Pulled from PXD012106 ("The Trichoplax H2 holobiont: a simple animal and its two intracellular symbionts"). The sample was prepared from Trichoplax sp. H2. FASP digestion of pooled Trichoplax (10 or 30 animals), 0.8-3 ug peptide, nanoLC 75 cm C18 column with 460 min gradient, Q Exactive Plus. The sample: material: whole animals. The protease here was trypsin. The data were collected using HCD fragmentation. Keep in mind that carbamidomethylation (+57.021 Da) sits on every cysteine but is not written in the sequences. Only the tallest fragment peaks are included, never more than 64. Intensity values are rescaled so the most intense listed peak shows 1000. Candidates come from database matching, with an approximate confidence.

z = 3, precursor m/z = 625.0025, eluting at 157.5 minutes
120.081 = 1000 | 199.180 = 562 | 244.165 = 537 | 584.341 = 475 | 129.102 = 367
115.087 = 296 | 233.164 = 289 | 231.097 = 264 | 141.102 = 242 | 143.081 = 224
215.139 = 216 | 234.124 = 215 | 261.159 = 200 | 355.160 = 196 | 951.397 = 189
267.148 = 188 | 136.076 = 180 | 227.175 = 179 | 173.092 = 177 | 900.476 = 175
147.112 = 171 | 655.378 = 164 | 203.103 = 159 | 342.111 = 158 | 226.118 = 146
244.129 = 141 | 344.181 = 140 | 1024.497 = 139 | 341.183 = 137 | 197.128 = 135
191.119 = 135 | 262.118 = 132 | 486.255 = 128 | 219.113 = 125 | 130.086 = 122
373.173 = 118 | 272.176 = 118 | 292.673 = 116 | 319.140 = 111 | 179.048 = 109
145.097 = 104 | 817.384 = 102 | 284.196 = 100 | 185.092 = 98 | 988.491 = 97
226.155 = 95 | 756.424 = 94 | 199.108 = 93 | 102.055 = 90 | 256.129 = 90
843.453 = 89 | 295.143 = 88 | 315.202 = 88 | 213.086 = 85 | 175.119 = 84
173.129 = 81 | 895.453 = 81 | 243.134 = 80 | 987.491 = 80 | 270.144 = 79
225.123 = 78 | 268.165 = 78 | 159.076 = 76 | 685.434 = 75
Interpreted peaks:
* 147.112 = y1
* 244.165 = y2
* 315.202 = y3
* 584.341 = y6
* 292.673 = y6^2+
* 655.378 = y7
* 756.424 = y8
* 843.453 = y9
* 900.476 = y10
* 143.081 = b2
* 244.129 = b3
* 373.173 = b4
* 486.255 = b5
* 129.102 = y1-H2O
* 130.086 = y1-NH3
* 226.155 = y2-H2O
* 226.118 = b3-H2O
* 355.160 = b4-H2O
* 115.087 = a2
* 270.144 = int. TAP
* 341.183 = int. APTA
* 344.181 = int. TEI
* 102.055 = Imm-E
Match: AATEIITATTGSTAPTAAPK - firm
Mods: none | Elemental formula: C80H137N21O30 | Precursor mass error: +0.9 ppm | Share of listed intensity explained: 38% | Bonds covered: 12 of 19 | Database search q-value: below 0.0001 | Measured neutral mass: 1871.986 Da